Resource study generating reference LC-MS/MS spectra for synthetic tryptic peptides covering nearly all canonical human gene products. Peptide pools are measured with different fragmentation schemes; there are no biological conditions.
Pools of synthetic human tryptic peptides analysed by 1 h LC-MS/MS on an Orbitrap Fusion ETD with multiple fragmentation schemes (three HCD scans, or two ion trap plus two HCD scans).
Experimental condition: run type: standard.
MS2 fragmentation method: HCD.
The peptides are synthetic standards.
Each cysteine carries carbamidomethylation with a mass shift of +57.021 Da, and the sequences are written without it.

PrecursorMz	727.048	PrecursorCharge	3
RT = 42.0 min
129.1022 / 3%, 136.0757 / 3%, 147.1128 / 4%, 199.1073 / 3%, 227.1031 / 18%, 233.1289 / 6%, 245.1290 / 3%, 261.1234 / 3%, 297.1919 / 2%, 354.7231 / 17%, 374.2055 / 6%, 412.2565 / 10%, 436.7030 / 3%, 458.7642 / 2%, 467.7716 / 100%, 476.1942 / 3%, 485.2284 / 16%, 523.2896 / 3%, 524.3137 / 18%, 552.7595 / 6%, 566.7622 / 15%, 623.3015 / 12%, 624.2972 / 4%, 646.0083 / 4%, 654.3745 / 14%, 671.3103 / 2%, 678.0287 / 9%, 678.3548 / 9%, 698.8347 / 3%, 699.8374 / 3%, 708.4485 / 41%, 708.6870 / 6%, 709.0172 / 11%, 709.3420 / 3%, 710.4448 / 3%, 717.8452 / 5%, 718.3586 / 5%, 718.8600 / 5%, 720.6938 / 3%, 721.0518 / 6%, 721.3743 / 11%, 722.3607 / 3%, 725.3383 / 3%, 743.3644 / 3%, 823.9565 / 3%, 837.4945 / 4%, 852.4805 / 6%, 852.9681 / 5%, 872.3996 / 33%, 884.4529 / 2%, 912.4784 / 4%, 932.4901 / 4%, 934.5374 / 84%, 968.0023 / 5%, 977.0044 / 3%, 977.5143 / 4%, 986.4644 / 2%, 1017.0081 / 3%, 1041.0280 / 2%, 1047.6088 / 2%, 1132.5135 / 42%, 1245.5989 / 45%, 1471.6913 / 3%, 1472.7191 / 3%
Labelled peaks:
129.10 y1-18
136.08 Y immonium
147.11 y1
199.11 internal EP-28
227.10 internal EP
233.13 internal PY-28
245.13 b2
261.12 internal PY
297.19 y3-18
354.72 y7(2+)
374.21 internal PYL
412.26 y4
458.76 y9-18(2+)
467.77 y9(2+)
476.19 b4
523.29 internal PEPAK
524.31 y10(2+)
654.37 y12(2+)
678.03 y19(3+)
708.45 y7
721.05 parent-18(3+)
721.37 parent-17(3+)
725.34 b7-18
743.36 b7
823.96 y15(2+)
837.49 y8
852.48 y16(2+)
872.40 b8
884.45 b16(2+)
932.49 y17(2+)
934.54 y9
968.00 y18(2+)
1017.01 b19(2+)
1047.61 y10
1132.51 b10
1245.60 b11
1471.69 b13
Suggested sequence: FPACGPLEPYLPEPAKPPAK (firm)
Modifications: only the fixed ones; Molecular formula: C103H155N23O27S; Bond coverage: 13 of 19; Neutral mass: 2178.122 Da; Residues whose order the peaks leave open: P6-L7, P9-Y10, P14-K16, P17-A19